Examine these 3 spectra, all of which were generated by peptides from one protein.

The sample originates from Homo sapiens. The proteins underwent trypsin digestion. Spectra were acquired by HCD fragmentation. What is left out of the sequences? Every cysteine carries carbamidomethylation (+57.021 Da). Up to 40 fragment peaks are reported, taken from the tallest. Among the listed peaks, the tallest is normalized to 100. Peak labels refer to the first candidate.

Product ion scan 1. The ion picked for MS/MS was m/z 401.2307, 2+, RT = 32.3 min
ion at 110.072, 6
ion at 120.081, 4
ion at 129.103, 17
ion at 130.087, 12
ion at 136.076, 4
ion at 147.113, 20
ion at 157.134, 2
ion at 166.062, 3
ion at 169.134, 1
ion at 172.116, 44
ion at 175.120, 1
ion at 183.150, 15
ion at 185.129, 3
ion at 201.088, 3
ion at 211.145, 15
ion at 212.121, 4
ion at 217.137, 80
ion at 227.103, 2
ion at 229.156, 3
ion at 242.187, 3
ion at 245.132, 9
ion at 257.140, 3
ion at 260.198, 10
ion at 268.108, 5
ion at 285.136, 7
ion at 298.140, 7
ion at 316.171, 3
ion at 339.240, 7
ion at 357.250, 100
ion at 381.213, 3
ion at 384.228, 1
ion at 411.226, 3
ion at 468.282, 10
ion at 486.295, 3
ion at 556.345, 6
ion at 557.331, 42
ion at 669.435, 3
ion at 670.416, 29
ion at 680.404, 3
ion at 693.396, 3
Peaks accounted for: 147.113 y(1)+ +K; 260.198 y(2)+ +L; 357.250 y(3)+ +P; 486.295 y(4)+ +Q[Deamidated]; 557.331 y(5)+ +A; 670.416 y(6)+ +L; 245.132 b(2)+ +ML; 316.171 b(3)+ +A; 129.103 y(1)-H2O+; 130.087 y(1)-NH3+; 242.187 y(2)-H2O+; 339.240 y(3)-H2O+; 468.282 y(4)-H2O+; 217.137 a(2)+; 157.134 internal-LA-CO; 183.150 internal-PL-CO; 185.129 internal-LA; 201.088 internal-AQ[Deamidated]; 211.145 internal-PL; 227.103 internal-Q[Deamidated]P; 298.140 internal-AQ[Deamidated]P; 411.226 internal-LAQ[Deamidated]P
Best candidate: MLAQ[Deamidated]PLK
Est. probability: 99%

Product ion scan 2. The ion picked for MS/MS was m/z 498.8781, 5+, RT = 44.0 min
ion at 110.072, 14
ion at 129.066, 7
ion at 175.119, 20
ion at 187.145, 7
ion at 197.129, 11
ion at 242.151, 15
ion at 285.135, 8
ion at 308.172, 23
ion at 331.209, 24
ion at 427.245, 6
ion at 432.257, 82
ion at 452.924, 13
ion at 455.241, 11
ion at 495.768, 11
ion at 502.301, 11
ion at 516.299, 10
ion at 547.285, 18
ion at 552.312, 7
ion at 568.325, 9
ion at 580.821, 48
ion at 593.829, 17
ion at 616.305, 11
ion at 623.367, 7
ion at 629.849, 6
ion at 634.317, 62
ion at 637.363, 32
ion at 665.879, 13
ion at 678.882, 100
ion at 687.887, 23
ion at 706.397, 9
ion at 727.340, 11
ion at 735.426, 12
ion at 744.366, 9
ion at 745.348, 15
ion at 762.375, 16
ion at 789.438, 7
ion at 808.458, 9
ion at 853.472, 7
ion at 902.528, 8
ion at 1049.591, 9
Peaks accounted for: 175.119 y(1)+ +R; 331.209 y(3)+ +GV; 432.257 y(4)+ +T; 547.285 y(5)+ +D; 634.317 y(6)+ +S; 762.375 y(7)+ +Q; 308.172 b(3)+ +VAH; 455.241 b(4)+ +F; 568.325 b(5)+ +I; 516.299 b(9)++; 580.821 b(10)++ +E; 637.363 b(11)++ +L; 687.887 b(12)++ +T; 808.458 b(14)++ +LQ; 616.305 y(6)-H2O+; 744.366 y(7)-H2O+; 745.348 y(7)-NH3+; 678.882 b(12)-H2O++; 735.426 b(13)-H2O++; 427.245 a(4)+; 242.151 internal-LQ; 285.135 internal-HF; 110.072 imm. H
Best candidate: VAHFIHRGIELTLQIQSDTGVR
Est. probability: 99%

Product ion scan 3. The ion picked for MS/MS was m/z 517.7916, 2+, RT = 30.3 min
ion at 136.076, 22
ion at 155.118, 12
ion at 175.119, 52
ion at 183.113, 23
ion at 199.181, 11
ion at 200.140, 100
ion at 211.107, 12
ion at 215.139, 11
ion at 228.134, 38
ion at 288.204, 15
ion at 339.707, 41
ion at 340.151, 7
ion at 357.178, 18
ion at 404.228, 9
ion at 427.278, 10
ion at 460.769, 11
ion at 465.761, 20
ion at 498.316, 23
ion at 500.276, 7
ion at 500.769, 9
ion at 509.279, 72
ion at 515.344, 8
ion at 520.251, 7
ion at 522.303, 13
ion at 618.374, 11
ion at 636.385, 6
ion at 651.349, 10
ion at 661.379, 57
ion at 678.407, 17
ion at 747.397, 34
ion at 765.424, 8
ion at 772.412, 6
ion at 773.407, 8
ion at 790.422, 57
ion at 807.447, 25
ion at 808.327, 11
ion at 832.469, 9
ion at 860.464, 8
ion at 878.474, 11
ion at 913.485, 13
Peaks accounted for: 175.119 y(1)+ +R; 288.204 y(2)+ +L; 515.344 y(4)+ +AR; 678.407 y(5)+ +Y; 339.707 y(5)++; 807.447 y(6)+ +E; 404.228 y(6)++; 460.769 y(7)++ +L; 228.134 b(2)+ +NL; 357.178 b(3)+ +E; 860.464 b(7)+; 427.278 y(3)-NH3+; 498.316 y(4)-NH3+; 661.379 y(5)-NH3+; 790.422 y(6)-NH3+; 211.107 b(2)-NH3+; 340.151 b(3)-NH3+; 200.140 a(2)+; 832.469 a(7)+; 509.279 parent-NH3++; 520.251 internal-EYAR; 136.076 imm. Y
Best candidate: NLEYARLR
Est. probability: 99%

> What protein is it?
Serine hydroxymethyltransferase, cytosolic (SHMT1, P34896).

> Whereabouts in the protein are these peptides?
MLAQPLK (21-27), NLEYARLR (208-215), VAHFIHRGIELTLQIQSDTGVR (421-442).

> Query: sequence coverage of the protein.
That is 37 of 483 residues, so 8%.